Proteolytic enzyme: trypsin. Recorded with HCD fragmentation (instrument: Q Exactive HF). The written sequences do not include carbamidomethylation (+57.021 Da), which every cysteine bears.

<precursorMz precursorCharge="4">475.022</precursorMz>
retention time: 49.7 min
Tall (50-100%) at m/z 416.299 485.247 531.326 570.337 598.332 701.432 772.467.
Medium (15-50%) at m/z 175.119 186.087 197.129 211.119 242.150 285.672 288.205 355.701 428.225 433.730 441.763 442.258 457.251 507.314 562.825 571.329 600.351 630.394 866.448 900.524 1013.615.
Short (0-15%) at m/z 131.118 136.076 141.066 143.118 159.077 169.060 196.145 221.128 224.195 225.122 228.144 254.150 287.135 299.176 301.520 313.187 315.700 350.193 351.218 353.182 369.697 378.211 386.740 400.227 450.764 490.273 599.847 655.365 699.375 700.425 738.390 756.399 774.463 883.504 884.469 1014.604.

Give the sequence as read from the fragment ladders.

The precursor ion at m/z 475.022 carries charge 4+, so its neutral mass is 1896.059 Da.

y ladder from the C-terminus, baseline water + proton = 19.018:
y1 175.119: +156.101 = R
y2 288.205: +113.086 = L/I
y3 416.299: +128.094 = K
y4 531.326: +115.027 = D
y5 630.394: +99.068 = V
y6 701.432: +71.038 = A
y7 772.467: +71.035 = A
y8 900.524: +128.057 = Q
y9 1013.615: +113.091 = L/I
MH+ - last y ion: 883.45 = a gap, left open

Starting from a proton (1.007), the b series reads from the N-terminus:
b2 228.144: +227.137 = a gap that could be A + R, or L/I + N, or Q + V
b4 428.225: +200.081 = a gap that could be A + E
b5 485.247: +57.022 = G
b6 598.332: +113.085 = L/I
b7 699.375: +101.043 = T
b8 756.399: +57.024 = G
b9 884.469: +128.070 = Q

Result: [227.137 Da][200.081 Da]GLTGQLQAAVDKLR, incomplete where a mass is shown. Leu and Ile weigh the same, so both are written L.

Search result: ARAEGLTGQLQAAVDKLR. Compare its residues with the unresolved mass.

- AR: calculated 227.138, observed 227.137
- AE: calculated 200.080, observed 200.081
The whole peptide comes to 1896.054 Da, against 1896.059 measured.

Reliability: 99%
What each peak is: 485.247 = b5 | 772.467 = y7 | 598.332 = b6 | 570.337 = a6 | 531.326 = y4 | 416.299 = y3 | 701.432 = y6 | 186.087 = GQ internal | 630.394 = y5 | 175.119 = y1 | 900.524 = y8 | 442.258 = y8-NH3²⁺ | 428.225 = b4 | 242.150 = QL internal | 441.763 = y8-H2O²⁺ | 507.314 = y9²⁺ | 1013.615 = y9 | 211.119 = b2-NH3 | 433.730 = b9-H2O²⁺ | 288.205 = y2 | 457.251 = a5 | 866.448 = b9-H2O | 571.329 = y10²⁺ | 562.825 = y10-NH3²⁺ | 287.135 = TGQ internal | 490.273 = b10-H2O²⁺ | 599.847 = y11²⁺ | 884.469 = b9 | 400.227 = a4 | 883.504 = y8-NH3 | 159.077 = TG internal | 351.218 = y6²⁺ | 315.700 = y5²⁺ | 699.375 = b7 | 350.193 = b7²⁺ | 738.390 = b8-H2O | 369.697 = b8-H2O²⁺ | 141.066 = TG-H2O internal | 228.144 = b2 | 450.764 = y8²⁺ | 756.399 = b8 | 313.187 = LQA internal | 386.740 = y7²⁺